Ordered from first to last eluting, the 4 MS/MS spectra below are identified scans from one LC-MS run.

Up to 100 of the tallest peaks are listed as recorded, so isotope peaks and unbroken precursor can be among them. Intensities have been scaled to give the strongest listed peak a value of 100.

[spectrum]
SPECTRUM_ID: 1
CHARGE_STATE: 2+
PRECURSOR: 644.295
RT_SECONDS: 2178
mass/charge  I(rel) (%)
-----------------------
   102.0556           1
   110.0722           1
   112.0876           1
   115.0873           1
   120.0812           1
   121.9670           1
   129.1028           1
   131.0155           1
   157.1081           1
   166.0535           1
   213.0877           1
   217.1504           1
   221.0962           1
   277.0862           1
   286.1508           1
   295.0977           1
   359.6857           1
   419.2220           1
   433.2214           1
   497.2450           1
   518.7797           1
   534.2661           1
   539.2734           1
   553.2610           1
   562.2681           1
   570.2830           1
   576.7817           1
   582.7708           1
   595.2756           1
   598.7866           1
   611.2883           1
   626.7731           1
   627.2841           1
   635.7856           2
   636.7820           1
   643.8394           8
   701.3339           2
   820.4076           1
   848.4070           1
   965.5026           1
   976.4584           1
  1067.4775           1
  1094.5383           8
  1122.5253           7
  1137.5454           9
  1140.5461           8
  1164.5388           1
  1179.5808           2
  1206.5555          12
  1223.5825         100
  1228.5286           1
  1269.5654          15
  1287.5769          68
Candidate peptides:
1) REFERFQEM(ox)	very likely
PTMs: oxidation on M9; Protein's organism: Homo sapiens
Annotation: precursor = 1287.5769, a8 = 1094.5383, b8 = 1122.5253, precursor-NH3++ = 635.7856, b5-NH3 = 701.3339, imm. F = 120.0812, b4 = 562.2681, b7-NH3 = 976.4584, y1 = 166.0535, b6-NH3 = 848.4070, y8-CH4SO = 1067.4775, b8-NH3++ = 553.2610, a4 = 534.2661, y2-H2O = 277.0862, b2 = 286.1508, b3 = 433.2214, b5++ = 359.6857, b7++ = 497.2450, imm. R-NH3 = 112.0876, imm. E = 102.0556, y2 = 295.0977

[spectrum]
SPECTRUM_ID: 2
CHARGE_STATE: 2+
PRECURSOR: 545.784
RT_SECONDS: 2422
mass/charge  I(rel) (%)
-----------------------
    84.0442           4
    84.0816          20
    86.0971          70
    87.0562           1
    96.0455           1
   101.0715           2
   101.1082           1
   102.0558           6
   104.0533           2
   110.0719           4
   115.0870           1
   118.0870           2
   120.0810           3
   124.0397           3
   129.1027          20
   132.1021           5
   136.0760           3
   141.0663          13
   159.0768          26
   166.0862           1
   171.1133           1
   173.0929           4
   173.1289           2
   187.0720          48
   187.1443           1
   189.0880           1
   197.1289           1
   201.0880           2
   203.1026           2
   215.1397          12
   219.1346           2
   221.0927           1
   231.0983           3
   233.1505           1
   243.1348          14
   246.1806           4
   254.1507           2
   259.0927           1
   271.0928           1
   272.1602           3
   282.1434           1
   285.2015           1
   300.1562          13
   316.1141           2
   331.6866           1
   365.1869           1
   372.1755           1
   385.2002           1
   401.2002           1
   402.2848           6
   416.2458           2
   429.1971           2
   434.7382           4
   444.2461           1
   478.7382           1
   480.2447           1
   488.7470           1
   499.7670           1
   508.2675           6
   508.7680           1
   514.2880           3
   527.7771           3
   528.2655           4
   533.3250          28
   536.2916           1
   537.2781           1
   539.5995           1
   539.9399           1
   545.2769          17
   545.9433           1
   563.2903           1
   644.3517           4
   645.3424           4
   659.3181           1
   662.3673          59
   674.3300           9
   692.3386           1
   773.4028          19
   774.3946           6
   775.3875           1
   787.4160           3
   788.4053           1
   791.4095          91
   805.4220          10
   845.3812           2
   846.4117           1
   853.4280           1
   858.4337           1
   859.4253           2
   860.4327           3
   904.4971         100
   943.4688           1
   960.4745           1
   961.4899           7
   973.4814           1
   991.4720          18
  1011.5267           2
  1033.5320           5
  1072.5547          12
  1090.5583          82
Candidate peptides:
1) GELEEMRKV	near certain
PTMs: none; Protein's organism: Homo sapiens
Annotation: y7 = 904.4971, y6 = 791.4095, precursor = 1090.5583, imm. L/I = 86.0971, y5 = 662.3673, b2 = 187.0720, y4 = 533.3250, a2 = 159.0768, imm. K-NH3 = 84.0816, y6-H2O = 773.4028, internal-EL = 243.1348, b3 = 300.1562, internal-EL-CO = 215.1397, y3 = 402.2848, imm. E = 102.0558, y8-H2O++ = 508.2675, y6-NH3 = 774.3946, y8 = 1033.5320, imm. E-H2O = 84.0442, y2 = 246.1806, y5-H2O = 644.3517, y5-NH3 = 645.3424, a3 = 272.1602, internal-EE-CO = 231.0983, y1 = 118.0870, b4 = 429.1971, imm. M = 104.0533, b7 = 845.3812, internal-MRK = 416.2458, b8 = 973.4814, internal-ELE = 372.1755, precursor-NH3++ = 537.2781, y5++ = 331.6866, b3-H2O = 282.1434, internal-RK = 285.2015, imm. K = 101.1082, internal-EE = 259.0927, y8-H2O++ isotope = 508.7680, b8-NH3++ = 478.7382

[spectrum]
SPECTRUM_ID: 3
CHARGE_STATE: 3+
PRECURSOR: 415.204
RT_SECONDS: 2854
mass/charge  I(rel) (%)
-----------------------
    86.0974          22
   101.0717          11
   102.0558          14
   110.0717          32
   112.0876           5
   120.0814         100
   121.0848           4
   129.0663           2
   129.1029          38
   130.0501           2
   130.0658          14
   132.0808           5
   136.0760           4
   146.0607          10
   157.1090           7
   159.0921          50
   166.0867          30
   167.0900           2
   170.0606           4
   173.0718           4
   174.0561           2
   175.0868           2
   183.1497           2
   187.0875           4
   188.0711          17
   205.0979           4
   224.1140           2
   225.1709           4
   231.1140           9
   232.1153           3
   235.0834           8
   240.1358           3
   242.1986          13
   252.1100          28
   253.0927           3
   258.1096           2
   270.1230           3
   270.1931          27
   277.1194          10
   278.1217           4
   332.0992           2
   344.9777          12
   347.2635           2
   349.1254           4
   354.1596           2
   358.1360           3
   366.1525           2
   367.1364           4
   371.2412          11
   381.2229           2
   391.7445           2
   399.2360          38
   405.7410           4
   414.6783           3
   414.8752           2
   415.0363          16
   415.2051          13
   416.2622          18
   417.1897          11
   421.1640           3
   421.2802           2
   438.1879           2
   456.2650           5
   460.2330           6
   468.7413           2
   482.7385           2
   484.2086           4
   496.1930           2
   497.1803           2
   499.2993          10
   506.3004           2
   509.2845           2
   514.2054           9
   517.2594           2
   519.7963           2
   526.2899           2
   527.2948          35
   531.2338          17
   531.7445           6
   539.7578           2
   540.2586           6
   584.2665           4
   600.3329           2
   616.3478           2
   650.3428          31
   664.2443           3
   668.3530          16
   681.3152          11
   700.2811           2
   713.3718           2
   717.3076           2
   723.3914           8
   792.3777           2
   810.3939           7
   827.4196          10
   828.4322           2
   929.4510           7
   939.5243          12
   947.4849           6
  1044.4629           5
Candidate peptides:
1) RIEQWNHNF	near certain
PTMs: none
Annotation: imm. F = 120.0814, imm. W = 159.0921, b3 = 399.2360, b4 = 527.2948, imm. H = 110.0717, y1 = 166.0867, internal-NH = 252.1100, b2 = 270.1931, imm. L/I = 86.0974, y4 = 531.2338, imm. E = 102.0558, a2 = 242.1986, precursor+++ = 415.2051, imm. Q = 101.0717, y3 = 417.1897, a3 = 371.2412, b6 = 827.4196, a4 = 499.2993, y4-NH3 = 514.2054, b6-NH3 = 810.3939, imm. R-NH3 = 112.0876, imm. F isotope = 121.0848, b7++ = 482.7385, internal-WNH = 438.1879, b5 = 713.3718, y5 = 717.3076, y5-NH3 = 700.2811, b3-H2O = 381.2229, b4-H2O = 509.2845, b8++ = 539.7578, y1 isotope = 167.0900, internal-NHN = 366.1525, internal-NH-CO = 224.1140, internal-EQ = 258.1096

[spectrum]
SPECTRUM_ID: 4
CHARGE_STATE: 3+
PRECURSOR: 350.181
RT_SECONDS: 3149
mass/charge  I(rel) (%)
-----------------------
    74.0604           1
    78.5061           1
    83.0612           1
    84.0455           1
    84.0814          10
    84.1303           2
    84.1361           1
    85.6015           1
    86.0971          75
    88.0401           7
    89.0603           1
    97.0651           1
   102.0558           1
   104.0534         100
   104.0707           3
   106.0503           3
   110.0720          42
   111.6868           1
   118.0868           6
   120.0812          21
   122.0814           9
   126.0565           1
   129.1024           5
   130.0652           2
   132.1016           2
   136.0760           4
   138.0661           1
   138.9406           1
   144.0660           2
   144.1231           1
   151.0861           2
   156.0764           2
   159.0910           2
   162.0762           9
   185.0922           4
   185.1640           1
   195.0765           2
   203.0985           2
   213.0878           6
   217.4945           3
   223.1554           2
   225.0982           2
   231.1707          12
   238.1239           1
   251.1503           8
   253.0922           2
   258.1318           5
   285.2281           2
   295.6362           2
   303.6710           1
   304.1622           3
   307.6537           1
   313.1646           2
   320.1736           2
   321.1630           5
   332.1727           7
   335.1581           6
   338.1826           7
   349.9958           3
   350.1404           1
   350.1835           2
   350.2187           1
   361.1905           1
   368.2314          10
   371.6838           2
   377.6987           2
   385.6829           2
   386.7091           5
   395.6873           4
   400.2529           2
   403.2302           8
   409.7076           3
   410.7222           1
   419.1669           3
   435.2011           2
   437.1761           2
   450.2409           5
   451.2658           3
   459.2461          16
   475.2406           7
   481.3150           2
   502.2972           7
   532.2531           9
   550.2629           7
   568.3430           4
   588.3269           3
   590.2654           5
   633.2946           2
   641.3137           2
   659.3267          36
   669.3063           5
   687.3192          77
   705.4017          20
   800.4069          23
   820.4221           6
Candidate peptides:
1) MPDHSIHLV	near certain
PTMs: none; Protein's organism: Homo sapiens
Annotation: imm. M = 104.0534, internal-PDHSIH = 687.3192, imm. L/I = 86.0971, imm. H = 110.0720, y6 = 705.4017, y8++ = 459.2461, y2 = 231.1707, y3 = 368.2314, internal-IH = 251.1503, internal-HSIH = 475.2406, internal-HSI = 338.1826, imm. D = 88.0401, internal-PDHSI = 550.2629, internal-PD = 213.0878, y1 = 118.0868, y7 = 820.4221, y8-H2O++ = 450.2409, y5 = 568.3430, internal-PD-CO = 185.0922, internal-SIHL = 451.2658, internal-IH-CO = 223.1554, internal-HS = 225.0982, internal-PDHS = 437.1761, internal-HSI-H2O = 320.1736, internal-DH = 253.0922, y4 = 481.3150, y7++ = 410.7222, y3-H2O = 350.2187

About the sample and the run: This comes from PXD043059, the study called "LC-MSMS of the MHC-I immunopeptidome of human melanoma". The sample was sourced from Homo sapiens. No digest: the peptides were measured without adding a protease. The instrument used was orbitrap.